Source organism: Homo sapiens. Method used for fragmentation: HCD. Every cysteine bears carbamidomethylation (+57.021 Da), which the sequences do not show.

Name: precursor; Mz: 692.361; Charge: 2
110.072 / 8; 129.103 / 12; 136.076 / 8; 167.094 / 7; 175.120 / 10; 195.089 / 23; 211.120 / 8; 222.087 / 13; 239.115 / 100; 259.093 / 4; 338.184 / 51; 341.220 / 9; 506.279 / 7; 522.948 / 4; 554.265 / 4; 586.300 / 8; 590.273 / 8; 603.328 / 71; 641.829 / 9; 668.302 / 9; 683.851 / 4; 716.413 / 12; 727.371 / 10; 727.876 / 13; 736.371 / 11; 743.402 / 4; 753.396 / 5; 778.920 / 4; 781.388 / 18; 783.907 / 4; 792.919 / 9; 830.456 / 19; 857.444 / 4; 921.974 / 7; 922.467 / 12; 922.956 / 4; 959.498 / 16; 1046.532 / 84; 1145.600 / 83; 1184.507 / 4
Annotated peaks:
m/z 175.120: y1+ +R
m/z 506.279: y4+ +PYA
m/z 603.328: y5+ +P
m/z 716.413: y6+ +L
m/z 830.456: y7+ +N
m/z 959.498: y8+ +E
m/z 1046.532: y9+ +S
m/z 1145.600: y10+ +V
m/z 641.829: y11++ +H
m/z 239.115: b2+ +TH
m/z 338.184: b3+ +V
m/z 554.265: b5+ +SE
m/z 668.302: b6+ +N
m/z 781.388: b7+ +L
m/z 586.300: y5-NH3+
m/z 211.120: a2+
m/z 753.396: a7+
m/z 683.851: precursor-NH3++
m/z 110.072: immonium H
m/z 136.076: immonium Y
Peptide call: THVSENLPPYAR
P(correct): 0.99
Competing matches: none
Mods: none
Elemental formula: C61H94N18O19
Bond coverage: 9 of 11
Organism: Homo sapiens
Precursor neutral mass: 1382.707 Da
Order not fixed by the main ion series: P9-A11